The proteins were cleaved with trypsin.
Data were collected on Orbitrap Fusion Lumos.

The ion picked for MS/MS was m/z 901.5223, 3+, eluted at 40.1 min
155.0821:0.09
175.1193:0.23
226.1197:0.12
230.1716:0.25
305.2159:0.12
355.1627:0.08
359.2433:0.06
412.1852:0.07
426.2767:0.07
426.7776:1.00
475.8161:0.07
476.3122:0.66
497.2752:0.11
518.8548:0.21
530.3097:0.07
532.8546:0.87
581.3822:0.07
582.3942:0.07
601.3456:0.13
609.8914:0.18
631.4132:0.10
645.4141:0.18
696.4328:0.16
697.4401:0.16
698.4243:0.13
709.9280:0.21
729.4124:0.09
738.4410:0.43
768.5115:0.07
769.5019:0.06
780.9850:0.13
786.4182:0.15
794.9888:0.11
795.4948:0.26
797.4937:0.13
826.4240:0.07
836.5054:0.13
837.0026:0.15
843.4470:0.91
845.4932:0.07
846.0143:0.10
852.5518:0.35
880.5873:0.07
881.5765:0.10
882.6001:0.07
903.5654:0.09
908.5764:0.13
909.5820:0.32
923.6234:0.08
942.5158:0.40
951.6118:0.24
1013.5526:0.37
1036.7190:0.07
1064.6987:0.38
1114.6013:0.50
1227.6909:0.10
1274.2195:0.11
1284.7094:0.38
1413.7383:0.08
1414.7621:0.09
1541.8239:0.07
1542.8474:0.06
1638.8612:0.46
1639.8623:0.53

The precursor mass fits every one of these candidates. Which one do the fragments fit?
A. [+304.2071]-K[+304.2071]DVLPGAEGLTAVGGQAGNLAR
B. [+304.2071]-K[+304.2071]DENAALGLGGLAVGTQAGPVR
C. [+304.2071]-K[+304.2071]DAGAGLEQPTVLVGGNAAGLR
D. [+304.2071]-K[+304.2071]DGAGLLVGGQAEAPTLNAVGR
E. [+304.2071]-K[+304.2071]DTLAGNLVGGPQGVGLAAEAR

[+304.2071]-K[+304.2071]DVLPGAEGLTAVGGQAGNLAR, candidate A. Number of matched b and y ions: 27 for A, 3 for B, 4 for C, 4 for D and 3 for E.

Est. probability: 0.99
Ions assigned: internal PG (155.0821); y_1 (175.1193); internal PGA (226.1197); intact tag (305.2159); internal PGAE (355.1627); y_3 (359.2433); internal PGAEG (412.1852); b_2(2+) (426.7776); b_3(2+) (476.3122); y_5 (530.3097); b_4(2+) (532.8546); b_5(2+) (581.3822); y_6 (601.3456); b_6(2+) (609.8914); b_7(2+) (645.4141); b_8(2+) (709.9280); y_7 (729.4124); b_9(2+) (738.4410); y_8 (786.4182); b_10(2+) (794.9888); y_9-NH3 (826.4240); b_11-H2O(2+) (836.5054); b_11-NH3(2+) (837.0026); y_9 (843.4470); b_2 (852.5518); a_3 (923.6234); y_10 (942.5158); b_3 (951.6118); y_11 (1013.5526); b_4 (1064.6987); y_12 (1114.6013); y_13 (1227.6909); y_14 (1284.7094); y_15 (1413.7383); y_17 (1541.8239); y_18 (1638.8612); y_18 isotope (1639.8623)